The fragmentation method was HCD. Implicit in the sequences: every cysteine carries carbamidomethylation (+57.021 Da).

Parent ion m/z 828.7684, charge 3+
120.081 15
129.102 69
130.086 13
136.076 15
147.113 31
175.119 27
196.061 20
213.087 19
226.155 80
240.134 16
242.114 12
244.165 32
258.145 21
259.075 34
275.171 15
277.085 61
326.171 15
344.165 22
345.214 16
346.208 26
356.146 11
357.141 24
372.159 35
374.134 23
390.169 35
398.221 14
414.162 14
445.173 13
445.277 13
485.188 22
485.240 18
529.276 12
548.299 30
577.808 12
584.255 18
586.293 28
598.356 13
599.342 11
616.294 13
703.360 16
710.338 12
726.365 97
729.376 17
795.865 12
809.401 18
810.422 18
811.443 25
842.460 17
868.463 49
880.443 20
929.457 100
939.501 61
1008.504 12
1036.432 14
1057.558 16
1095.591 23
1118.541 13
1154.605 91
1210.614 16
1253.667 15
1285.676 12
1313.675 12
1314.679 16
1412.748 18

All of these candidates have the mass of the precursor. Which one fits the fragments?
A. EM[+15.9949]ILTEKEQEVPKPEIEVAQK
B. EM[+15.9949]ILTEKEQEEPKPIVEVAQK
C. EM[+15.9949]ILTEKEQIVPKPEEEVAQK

C

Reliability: firm
Assignments:
129.102: y(1)-H2O
130.086: y(1)-NH3
147.113: y(1)
213.087: b(2)-CH4SO
258.145: y(2)-NH3
259.075: b(2)-H2O
275.171: y(2)
277.085: b(2)
326.171: b(3)-CH4SO
346.208: y(3)
356.146: internal PEE
372.159: b(3)-H2O
390.169: b(3)
445.277: y(4)
485.188: internal PEEE
485.240: b(4)-H2O
529.276: y(9)++
577.808: y(10)++
584.255: internal PEEEV
586.293: b(5)-H2O
703.360: y(6)
710.338: internal PKPEEE
929.457: y(8)
1057.558: y(9)
1118.541: b(9)
1154.605: y(10)
1253.667: y(11)
1313.675: b(11)-NH3
1314.679: b(11)-NH3 iso1